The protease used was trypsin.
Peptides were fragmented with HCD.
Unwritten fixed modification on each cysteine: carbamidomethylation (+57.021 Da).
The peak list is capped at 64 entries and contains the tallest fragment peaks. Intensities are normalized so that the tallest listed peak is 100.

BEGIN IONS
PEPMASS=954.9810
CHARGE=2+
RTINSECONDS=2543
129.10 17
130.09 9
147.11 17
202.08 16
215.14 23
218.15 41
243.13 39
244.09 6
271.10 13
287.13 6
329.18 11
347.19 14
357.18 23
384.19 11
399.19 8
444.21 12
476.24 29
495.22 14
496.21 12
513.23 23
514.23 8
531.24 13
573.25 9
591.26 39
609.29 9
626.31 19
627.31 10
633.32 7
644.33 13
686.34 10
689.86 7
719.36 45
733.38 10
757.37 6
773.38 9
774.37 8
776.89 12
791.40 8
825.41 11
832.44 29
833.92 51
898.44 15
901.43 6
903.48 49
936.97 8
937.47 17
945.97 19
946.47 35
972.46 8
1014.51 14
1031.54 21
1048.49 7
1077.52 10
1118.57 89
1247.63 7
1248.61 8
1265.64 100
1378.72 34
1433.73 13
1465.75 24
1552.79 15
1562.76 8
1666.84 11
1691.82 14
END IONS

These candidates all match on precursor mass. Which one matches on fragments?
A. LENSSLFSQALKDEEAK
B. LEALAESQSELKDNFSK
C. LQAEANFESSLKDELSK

Choice A, LENSSLFSQALKDEEAK. The b and y ions that match come to 31 for A, 5 for B and 5 for C.

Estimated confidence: 99%
Assigned peaks: 147.11: y1, 218.15: y2, 347.19: y3, 476.24: y4, 591.26: y5, 719.36: y6, 832.44: y7, 903.48: y8, 1031.54: y9, 1118.57: y10, 1265.64: y11, 633.32: y11²⁺, 1378.72: y12, 689.86: y12²⁺, 1465.75: y13, 733.38: y13²⁺, 1552.79: y14, 776.89: y14²⁺, 1666.84: y15, 833.92: y15²⁺, 898.44: y16²⁺, 243.13: b2, 357.18: b3, 444.21: b4, 531.24: b5, 644.33: b6, 791.40: b7, 1077.52: b10, 1433.73: b13, 1562.76: b14, 1691.82: b15, 129.10: y1-H2O, 130.09: y1-NH3, 573.25: y5-H2O, 1014.51: y9-NH3, 1247.63: y11-H2O, 1248.61: y11-NH3, 825.41: y15-NH3²⁺, 513.23: b5-H2O, 626.31: b6-H2O, 773.38: b7-H2O, 774.37: b7-NH3, 215.14: a2, 329.18: a3, 945.97: p-H2O²⁺, 946.47: p-NH3²⁺, 202.08: internal NS, 244.09: internal EN, 287.13: internal SQA